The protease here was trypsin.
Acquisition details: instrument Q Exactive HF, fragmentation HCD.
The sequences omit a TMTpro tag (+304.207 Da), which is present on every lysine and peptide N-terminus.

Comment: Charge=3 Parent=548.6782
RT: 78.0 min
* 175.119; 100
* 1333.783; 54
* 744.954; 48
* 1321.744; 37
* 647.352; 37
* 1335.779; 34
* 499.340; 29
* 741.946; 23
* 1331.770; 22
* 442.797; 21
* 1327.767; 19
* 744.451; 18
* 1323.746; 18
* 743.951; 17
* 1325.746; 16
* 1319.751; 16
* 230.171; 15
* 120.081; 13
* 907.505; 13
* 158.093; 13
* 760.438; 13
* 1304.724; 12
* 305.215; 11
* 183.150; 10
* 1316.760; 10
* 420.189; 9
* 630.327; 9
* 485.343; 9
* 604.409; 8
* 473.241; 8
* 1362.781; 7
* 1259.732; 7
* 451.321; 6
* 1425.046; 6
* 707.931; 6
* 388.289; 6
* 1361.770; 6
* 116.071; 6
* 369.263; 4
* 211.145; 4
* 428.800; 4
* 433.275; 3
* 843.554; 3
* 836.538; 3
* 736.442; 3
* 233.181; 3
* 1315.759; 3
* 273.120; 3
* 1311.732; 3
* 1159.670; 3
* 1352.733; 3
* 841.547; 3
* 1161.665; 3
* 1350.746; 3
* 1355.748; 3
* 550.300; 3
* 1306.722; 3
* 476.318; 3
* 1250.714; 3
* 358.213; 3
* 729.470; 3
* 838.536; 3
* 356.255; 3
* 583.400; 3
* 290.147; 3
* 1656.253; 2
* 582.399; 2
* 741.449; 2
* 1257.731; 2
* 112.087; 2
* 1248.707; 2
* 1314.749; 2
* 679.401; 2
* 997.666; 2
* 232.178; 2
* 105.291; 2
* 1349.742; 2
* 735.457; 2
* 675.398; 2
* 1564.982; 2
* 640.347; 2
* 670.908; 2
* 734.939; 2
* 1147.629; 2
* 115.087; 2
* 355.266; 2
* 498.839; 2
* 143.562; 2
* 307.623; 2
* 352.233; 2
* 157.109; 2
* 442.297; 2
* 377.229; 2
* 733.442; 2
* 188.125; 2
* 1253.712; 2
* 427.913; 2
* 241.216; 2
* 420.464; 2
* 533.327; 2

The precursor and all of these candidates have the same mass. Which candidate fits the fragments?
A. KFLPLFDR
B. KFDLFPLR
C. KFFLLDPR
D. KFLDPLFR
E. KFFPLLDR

The answer is A, KFLPLFDR. Matching b and y ions: 12 for A, 6 for B, 6 for C, 9 for D and 7 for E.

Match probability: 0.99
Annotation:
112.087: imm(R-NH3)
120.081: imm(F)
157.109: y_1-H2O
158.093: y_1-NH3
175.119: y_1
273.120: y_2-NH3
290.147: y_2
305.215: cleaved tag
358.213: int FLP
369.263: b_1^2
420.189: y_3-NH3
442.797: b_2^2
473.241: int PLFD
499.340: b_3^2
550.300: y_4
604.409: b_5^2
630.327: y_5-NH3
647.352: y_5
735.457: b_7^2
760.438: y_6
907.505: y_7
997.666: b_3